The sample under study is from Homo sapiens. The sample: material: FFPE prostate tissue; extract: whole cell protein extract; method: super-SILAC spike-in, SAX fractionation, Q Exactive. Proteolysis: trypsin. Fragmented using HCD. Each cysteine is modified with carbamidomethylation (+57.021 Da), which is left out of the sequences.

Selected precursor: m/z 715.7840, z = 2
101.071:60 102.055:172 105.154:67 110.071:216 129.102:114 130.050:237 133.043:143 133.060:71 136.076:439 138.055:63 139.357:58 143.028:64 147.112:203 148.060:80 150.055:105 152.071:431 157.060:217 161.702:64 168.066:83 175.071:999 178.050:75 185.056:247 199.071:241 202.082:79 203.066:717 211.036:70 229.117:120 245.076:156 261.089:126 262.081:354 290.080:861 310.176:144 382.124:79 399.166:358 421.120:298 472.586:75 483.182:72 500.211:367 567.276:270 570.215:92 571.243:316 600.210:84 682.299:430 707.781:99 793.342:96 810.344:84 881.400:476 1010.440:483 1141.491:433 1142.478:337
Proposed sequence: CEMEAQN[Deamidated]QEYK - 95%
Modifications: deamidation on N7 | Source protein: Keratin, type I cytoskeletal 15 (KRT15, P19012) | Location: 380-390
Fragment annotation:
290.08  b2
1010.44  y8
881.40  y7
136.08  imm(Y)
1141.49  y9
682.30  y5
571.24  y9 2+
421.12  b3
567.28  y4
147.11  y1
102.06  imm(E)
310.18  y2
133.04  a1
261.09  int. EM
129.10  y1-H2O
793.34  y6-NH3
101.07  imm(Q)